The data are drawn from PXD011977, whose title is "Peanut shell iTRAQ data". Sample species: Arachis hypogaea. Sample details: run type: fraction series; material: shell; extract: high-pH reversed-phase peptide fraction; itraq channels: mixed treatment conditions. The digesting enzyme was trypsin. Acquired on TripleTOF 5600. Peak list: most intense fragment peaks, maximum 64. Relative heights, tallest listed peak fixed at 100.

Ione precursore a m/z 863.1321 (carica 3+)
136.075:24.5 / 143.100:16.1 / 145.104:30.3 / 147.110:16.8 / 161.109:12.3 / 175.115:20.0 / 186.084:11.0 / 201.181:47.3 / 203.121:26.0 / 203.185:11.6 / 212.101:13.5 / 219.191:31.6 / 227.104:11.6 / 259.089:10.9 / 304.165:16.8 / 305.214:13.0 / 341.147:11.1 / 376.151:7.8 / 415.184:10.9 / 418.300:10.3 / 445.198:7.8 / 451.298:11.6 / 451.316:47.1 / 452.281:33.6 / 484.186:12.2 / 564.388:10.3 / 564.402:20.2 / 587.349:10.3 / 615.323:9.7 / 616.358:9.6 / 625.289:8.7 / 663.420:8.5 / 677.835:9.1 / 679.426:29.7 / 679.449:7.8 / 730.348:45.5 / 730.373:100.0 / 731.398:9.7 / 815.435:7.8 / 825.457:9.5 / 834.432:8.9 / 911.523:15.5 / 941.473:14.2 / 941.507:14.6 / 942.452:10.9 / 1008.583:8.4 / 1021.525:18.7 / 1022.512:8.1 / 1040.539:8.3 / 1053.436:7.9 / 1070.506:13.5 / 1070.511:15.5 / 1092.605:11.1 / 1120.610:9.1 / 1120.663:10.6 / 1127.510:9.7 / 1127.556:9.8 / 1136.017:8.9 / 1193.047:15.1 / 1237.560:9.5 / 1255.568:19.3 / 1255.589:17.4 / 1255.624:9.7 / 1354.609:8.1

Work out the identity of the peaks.
ion	m/z
Y immonium	136.075
whole tag	305.214
internal PNE	341.147
internal YDP	376.151
y1	451.316
b1	452.281
y2	564.402
a2	587.349
y3	679.426
b3	730.373
b5	941.473
b6	1070.511
y7	1120.663
b8-H2O	1237.560
b8	1255.589

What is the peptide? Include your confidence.
(+304.21)-FYDPNEGQVLLDNVDIK(+304.21)
Estimated confidence: 99%